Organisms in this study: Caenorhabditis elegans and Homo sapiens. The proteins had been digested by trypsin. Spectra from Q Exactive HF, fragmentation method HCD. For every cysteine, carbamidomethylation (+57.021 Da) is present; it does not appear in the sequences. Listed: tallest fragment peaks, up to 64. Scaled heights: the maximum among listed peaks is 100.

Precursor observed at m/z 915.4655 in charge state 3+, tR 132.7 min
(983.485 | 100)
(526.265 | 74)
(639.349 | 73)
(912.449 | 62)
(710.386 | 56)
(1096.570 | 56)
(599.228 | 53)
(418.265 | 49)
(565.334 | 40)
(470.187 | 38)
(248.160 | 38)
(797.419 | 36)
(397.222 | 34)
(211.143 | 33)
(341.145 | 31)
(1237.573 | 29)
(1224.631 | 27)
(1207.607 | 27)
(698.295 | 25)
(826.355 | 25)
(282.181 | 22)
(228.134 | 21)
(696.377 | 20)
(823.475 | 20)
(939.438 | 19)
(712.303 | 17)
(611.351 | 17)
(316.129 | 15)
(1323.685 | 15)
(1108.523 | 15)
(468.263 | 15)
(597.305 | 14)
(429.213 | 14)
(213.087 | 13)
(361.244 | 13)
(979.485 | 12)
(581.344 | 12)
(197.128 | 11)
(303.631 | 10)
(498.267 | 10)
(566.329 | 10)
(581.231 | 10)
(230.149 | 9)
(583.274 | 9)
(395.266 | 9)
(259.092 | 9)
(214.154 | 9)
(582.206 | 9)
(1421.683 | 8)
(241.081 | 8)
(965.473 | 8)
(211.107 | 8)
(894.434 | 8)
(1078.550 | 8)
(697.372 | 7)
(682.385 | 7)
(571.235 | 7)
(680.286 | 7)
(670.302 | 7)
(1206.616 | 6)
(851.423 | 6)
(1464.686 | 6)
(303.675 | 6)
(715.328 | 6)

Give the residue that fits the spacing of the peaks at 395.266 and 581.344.
The separation is 186.078, consistent with tryptophan (W) at residue mass 186.079.

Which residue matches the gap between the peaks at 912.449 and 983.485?
For a gap of 71.036, the match is alanine (A), with residue mass 71.037.

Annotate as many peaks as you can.
y2 +TK: 248.160
y3 +L: 361.244
y4 +G: 418.265
y5 +F: 565.334
y6 +M: 696.377
y7 +T: 797.419
y8 +D: 912.449
y9 +A: 983.485
y10 +L: 1096.570
y11 +Q: 1224.631
y12 +V: 1323.685
b3 +AIP: 282.181
b4 +L: 395.266
b5 +W: 581.344
b6 +E: 710.386
b7 +L: 823.475
b12: 1421.683
y2-H2O: 230.149
y8-H2O: 894.434
y9-H2O: 965.473
y10-H2O: 1078.550
y11-H2O: 1206.616
y11-NH3: 1207.607
int(IP): 211.143
int(PD): 213.087
int(VQ): 228.134
int(EE-H2O): 241.081
int(EE): 259.092
int(WE): 316.129
int(PDQ): 341.145
int(PLW): 397.222
int(LWE): 429.213
int(PDQE): 470.187
int(PLWE): 526.265
int(PDQEE): 599.228
int(PLWEL): 639.349
int(PDQEEV): 698.295

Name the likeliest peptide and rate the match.
  AIPLWELPDQEEVQLADTMFGLTK, 99%

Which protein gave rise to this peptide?
Twinkle mtDNA helicase (TWNK, Q96RR1, Homo sapiens), residues 161 to 184.

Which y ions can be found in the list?
y2, y3, y4, y5, y6, y7, y8, y9, y10, y11 and y12.

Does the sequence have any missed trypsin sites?
The peptide contains none.

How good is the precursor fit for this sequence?
m/z (calc) = 915.4666; error = -1.2 ppm.